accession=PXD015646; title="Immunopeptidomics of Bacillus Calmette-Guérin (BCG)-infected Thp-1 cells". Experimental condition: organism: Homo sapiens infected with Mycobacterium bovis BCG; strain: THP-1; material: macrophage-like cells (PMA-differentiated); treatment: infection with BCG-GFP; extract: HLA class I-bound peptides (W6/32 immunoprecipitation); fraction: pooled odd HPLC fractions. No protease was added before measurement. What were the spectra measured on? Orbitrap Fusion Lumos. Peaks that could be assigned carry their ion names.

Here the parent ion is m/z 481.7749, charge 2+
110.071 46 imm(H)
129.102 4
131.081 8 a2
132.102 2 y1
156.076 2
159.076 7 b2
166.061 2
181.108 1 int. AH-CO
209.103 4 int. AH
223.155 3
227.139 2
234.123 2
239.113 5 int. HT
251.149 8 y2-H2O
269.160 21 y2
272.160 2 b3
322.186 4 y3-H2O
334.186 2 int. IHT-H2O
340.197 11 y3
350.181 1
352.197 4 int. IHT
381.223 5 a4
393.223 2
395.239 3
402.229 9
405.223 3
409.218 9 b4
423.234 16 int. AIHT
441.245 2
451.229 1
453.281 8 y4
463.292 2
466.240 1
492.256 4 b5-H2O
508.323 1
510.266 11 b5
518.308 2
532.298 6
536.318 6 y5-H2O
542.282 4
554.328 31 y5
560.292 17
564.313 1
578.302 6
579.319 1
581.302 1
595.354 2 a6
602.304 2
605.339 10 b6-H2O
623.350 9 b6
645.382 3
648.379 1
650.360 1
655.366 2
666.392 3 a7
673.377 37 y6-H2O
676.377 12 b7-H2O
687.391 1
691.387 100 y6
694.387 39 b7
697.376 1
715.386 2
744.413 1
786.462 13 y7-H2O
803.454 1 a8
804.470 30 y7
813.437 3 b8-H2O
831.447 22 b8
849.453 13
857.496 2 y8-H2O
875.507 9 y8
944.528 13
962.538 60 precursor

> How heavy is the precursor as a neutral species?
The value is 961.535 Da, the product of (m/z − 1.00728) and 2.

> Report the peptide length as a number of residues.
Its length is 9 residues.

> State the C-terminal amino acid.
Leucine or isoleucine, symbol L/I.

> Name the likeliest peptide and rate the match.
SAIHTIAHL
Match probability: 99%
Not ruled out: none in contention